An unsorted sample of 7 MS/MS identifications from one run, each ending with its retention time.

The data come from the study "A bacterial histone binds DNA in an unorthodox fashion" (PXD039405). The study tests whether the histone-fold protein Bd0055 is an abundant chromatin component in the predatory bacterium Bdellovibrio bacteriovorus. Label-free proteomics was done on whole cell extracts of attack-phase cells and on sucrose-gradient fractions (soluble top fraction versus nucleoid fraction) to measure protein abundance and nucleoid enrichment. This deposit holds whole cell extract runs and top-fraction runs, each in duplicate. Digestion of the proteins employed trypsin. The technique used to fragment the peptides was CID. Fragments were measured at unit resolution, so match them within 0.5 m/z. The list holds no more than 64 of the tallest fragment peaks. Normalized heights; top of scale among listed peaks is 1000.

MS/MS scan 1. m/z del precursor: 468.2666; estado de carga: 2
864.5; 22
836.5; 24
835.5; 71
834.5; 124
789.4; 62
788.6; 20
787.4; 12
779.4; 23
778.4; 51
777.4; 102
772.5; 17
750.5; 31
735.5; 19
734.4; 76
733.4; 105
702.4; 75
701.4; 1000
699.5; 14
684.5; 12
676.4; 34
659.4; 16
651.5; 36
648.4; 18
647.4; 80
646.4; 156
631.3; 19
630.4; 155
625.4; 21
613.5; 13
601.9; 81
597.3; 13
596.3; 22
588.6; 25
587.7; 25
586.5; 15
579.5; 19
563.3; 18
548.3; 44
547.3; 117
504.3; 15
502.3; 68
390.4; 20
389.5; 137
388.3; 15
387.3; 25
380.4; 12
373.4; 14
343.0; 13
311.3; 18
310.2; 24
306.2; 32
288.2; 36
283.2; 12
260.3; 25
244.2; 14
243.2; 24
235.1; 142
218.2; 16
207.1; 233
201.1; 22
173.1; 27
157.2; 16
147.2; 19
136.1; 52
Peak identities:
* 260.3 = y2
* 502.3 = y4
* 630.4 = y5
* 701.4 = y6
* 864.5 = y7
* 235.1 = b2
* 306.2 = b3
* 676.4 = b6
* 789.4 = b7
* 243.2 = y2-NH3
* 288.2 = b3-H2O
* 207.1 = a2
* 136.1 = immonium Y
* 631.3 = y5 13C
* 702.4 = y6 13C
Proposed peptide: AYAQELLK
Estimated probability: 0.99
Eluted at 70.3 min

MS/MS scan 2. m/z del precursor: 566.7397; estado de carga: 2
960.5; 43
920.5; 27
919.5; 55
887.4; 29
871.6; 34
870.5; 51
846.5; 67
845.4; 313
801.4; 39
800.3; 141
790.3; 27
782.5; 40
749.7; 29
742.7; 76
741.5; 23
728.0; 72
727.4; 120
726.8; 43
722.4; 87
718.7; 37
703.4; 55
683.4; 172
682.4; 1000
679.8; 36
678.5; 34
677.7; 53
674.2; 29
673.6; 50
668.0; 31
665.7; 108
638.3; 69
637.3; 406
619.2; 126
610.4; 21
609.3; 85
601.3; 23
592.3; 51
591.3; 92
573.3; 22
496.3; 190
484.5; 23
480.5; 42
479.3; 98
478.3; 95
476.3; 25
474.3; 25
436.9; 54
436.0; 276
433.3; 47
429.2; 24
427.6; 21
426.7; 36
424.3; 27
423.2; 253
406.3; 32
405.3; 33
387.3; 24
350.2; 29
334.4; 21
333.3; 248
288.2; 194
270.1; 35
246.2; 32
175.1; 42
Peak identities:
* 175.1 = y1
* 246.2 = y2
* 333.3 = y3
* 496.3 = y4
* 682.4 = y5
* 845.4 = y6
* 960.5 = y7
* 288.2 = b3
* 637.3 = b5
* 800.3 = b6
* 887.4 = b7
* 478.3 = y4-H2O
* 479.3 = y4-NH3
* 270.1 = b3-H2O
* 433.3 = b4-H2O
* 619.2 = b5-H2O
* 609.3 = a5
* 423.2 = y6²⁺ or a4
* 638.3 = b5 13C
* 683.4 = y5 13C
* 801.4 = b6 13C
* 846.5 = y6 13C
Proposed peptide: DGDYWYSAR
Estimated probability: 0.99
Eluted at 88.2 min

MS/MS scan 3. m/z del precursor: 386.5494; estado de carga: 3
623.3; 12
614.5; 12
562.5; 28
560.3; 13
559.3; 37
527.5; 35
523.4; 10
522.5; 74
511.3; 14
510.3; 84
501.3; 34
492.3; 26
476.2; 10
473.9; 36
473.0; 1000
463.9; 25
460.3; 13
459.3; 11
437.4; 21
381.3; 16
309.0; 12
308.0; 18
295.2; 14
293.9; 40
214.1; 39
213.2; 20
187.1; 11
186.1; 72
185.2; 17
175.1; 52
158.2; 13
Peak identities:
* 510.3 = y4
* 623.3 = y5
* 437.4 = y7²⁺
* 473.0 = y8²⁺
* 522.5 = y9²⁺
* 214.1 = b2
* 492.3 = y4-H2O
* 186.1 = a2
* 511.3 = y4 13C
Proposed peptide: NVAHILESFK
Estimated probability: 0.99
Eluted at 89.2 min

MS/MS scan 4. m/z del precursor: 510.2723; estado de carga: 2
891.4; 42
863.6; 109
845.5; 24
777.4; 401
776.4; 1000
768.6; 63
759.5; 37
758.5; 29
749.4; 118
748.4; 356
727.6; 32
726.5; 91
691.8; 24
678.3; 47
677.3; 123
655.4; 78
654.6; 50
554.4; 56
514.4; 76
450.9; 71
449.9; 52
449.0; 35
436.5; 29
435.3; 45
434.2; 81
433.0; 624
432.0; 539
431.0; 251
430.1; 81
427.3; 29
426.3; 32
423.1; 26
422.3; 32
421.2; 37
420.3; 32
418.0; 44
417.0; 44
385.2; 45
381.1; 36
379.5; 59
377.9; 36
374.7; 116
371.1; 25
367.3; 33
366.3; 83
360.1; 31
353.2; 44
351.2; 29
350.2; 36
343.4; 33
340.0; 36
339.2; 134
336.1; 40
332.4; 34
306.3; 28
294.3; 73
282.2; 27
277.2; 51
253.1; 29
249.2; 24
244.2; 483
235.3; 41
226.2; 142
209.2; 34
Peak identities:
* 244.2 = y2
* 343.4 = y3
* 514.4 = y5
* 726.5 = y7
* 863.6 = y8
* 294.3 = b2
* 677.3 = b6
* 339.2 = b6²⁺
* 776.4 = b7
* 226.2 = y2-H2O
* 277.2 = b2-NH3
* 758.5 = b7-H2O
* 759.5 = b7-NH3
* 678.3 = b6 13C
* 727.6 = y7 13C
* 777.4 = b7 13C
Proposed peptide: RHPDGNVPK
Estimated probability: 0.95
Eluted at 21.8 min

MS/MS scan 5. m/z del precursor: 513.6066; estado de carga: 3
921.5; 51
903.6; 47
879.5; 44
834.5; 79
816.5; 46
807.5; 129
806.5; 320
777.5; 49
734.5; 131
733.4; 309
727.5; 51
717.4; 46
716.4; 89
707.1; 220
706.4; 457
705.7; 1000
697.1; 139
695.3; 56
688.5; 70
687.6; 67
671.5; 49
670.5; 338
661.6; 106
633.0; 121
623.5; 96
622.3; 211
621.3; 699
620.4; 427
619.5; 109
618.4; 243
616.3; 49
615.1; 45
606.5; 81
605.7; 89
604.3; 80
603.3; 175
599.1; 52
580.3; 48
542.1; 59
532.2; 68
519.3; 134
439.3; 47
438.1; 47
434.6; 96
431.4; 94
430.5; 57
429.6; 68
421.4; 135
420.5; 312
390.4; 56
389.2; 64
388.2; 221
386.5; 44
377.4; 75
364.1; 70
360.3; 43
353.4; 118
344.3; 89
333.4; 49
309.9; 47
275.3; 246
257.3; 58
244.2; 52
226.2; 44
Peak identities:
* 275.3 = y2
* 519.3 = y4
* 618.4 = y5
* 353.4 = y6²⁺
* 806.5 = y7
* 542.1 = y9²⁺
* 670.5 = y12²⁺
* 705.7 = y13²⁺
* 620.4 = b6
* 733.4 = b7
* 834.5 = b8
* 921.5 = b9
* 633.0 = b12²⁺
* 257.3 = y2-H2O
* 661.6 = y12-H2O²⁺
* 439.3 = b5-H2O
* 603.3 = b6-NH3
* 716.4 = b7-NH3
* 816.5 = b8-H2O
* 697.1 = b13²⁺ or y13-H2O²⁺
* 604.3 = b6-NH3 13C
* 619.5 = y5 13C
* 717.4 = b7-NH3 13C
* 734.5 = b7 13C
* 807.5 = y7 13C
Proposed peptide: KAEGAYLTSVEDKK
Estimated probability: 0.99
Eluted at 44.1 min

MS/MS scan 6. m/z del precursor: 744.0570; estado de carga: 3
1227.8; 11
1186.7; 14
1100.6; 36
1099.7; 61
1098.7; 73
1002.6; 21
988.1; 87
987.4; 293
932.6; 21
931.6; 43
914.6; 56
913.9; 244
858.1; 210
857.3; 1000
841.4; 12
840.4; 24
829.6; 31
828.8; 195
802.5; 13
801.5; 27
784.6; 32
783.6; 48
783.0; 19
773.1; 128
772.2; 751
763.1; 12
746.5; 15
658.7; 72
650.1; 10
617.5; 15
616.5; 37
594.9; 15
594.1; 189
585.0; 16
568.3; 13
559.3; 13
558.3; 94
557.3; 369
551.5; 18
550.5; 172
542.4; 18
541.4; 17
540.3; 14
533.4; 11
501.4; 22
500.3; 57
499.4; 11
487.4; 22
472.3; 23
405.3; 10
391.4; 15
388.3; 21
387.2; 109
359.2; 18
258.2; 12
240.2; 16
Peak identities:
* 487.4 = y4
* 616.5 = y5
* 931.6 = y7
* 1002.6 = y8
* 550.5 = y9²⁺
* 1186.7 = y10
* 594.1 = y10²⁺
* 772.2 = y14²⁺
* 828.8 = y15²⁺
* 857.3 = y16²⁺
* 913.9 = y17²⁺
* 987.4 = y18²⁺
* 801.5 = b7
* 914.6 = y7-NH3
* 387.2 = b3-H2O
* 500.3 = b4-H2O
* 783.6 = b7-H2O
* 557.3 = b11-H2O²⁺ or b5-H2O
* 617.5 = y5 13C
* 802.5 = b7 13C
* 932.6 = y7 13C
Proposed peptide: EQFLGLIGGESPAWEEALRK
Estimated probability: 0.99
Eluted at 123.1 min

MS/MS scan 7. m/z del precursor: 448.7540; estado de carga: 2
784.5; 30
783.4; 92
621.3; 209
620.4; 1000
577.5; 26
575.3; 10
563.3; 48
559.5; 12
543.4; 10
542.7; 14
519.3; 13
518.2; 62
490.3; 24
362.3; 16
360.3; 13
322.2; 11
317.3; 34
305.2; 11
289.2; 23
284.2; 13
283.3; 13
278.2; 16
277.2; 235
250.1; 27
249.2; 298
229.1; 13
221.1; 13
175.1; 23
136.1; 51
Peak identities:
* 175.1 = y1
* 563.3 = y5
* 620.4 = y6
* 783.4 = y7
* 277.2 = b2
* 518.2 = b5
* 575.3 = b6
* 249.2 = a2
* 490.3 = a5
* 136.1 = immonium Y
* 519.3 = b5 13C
* 621.3 = y6 13C
* 784.5 = y7 13C
Proposed peptide: IYGLAGFR
Estimated probability: 0.99
Eluted at 98.8 min